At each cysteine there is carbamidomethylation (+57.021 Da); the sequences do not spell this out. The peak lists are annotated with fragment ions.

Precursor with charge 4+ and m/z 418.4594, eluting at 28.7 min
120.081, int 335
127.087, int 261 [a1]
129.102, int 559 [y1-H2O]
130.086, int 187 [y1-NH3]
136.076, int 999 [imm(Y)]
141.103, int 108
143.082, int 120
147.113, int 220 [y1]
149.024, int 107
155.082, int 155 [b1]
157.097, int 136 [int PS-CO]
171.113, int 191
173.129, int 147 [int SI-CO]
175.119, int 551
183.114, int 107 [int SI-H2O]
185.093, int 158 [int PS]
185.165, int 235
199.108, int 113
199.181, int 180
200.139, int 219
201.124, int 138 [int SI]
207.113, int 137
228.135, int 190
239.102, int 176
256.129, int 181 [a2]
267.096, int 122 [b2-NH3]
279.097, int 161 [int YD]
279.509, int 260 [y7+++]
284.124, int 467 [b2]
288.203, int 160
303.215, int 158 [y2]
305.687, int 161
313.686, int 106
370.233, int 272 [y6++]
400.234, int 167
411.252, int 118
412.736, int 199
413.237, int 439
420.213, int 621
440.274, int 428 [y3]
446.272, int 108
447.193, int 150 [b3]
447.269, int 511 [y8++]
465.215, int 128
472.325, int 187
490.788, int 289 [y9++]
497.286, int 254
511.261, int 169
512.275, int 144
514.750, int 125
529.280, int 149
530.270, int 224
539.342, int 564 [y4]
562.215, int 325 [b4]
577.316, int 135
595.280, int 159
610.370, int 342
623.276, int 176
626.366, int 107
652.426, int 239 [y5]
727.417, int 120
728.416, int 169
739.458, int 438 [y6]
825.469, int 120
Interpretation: (+26.02)-QEYDESGPSIVHRK
Est. probability: 90%
Modifications: an acetaldehyde adduct on the N-terminus; Monoisotopic mass: 1669.8060 Da; Precursor error: +1.5 ppm; Intensity explained: 51%; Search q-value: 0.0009; Precursor neutral mass: 1669.808 Da; Order not fixed by the main ion series: none

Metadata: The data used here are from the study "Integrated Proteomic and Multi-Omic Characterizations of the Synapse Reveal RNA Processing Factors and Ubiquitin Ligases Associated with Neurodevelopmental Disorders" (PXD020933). Species in the dataset: Homo sapiens and Mus musculus. Sample conditions: strain: hiPSC-derived induced neurons; material: induced neurons; time: 3 weeks; extract: postsynaptic density fraction. The peptides result from digestion with trypsin. The measurements used Q Exactive as the mass spectrometer and HCD for fragmentation.